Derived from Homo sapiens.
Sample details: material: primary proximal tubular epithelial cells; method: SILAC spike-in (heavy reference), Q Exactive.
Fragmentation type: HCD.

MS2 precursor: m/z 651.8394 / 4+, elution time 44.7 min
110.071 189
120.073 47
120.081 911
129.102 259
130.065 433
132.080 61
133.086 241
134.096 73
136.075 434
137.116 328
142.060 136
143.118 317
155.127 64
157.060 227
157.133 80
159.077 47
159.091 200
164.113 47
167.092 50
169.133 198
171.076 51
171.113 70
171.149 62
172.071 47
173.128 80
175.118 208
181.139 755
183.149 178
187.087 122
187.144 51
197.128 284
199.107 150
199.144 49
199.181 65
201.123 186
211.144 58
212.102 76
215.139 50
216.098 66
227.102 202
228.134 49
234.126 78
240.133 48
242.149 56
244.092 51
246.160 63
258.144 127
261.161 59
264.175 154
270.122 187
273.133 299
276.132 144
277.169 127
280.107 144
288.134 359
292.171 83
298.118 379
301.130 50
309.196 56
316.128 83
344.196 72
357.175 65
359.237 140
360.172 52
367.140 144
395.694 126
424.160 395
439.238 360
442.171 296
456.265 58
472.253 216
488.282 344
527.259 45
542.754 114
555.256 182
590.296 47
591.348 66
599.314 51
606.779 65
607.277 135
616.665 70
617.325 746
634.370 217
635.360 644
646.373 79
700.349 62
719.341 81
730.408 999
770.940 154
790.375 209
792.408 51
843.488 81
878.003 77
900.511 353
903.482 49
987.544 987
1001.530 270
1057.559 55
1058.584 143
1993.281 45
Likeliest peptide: (+42.01)-DGSLTGANLFRKEWSGLLEELAR
Assignment confidence: good
Molecular formula: C115H182N32O37; Monoisotopic mass: 2603.3344 Da; Mass error: -2.3 ppm; Bonds covered: 8 of 22; From protein: ATP-dependent 6-phosphofructokinase, platelet type (PFKP, Q01813); Protein's organism: Homo sapiens; Precursor neutral mass: 2603.328 Da; Stretches of unproven order: D1-W14, L21-A22
Annotation: 120.081 is immonium F, 159.091 is immonium W, 175.118 is y(1), 240.133 is internal-GSL-H2O, 258.144 is internal-GSL, 359.237 is y(3), 488.282 is y(4), 599.314 is y(5)-H2O, 617.325 is y(5), 730.408 is y(6), 843.488 is y(7), 900.511 is y(8), 987.544 is y(9)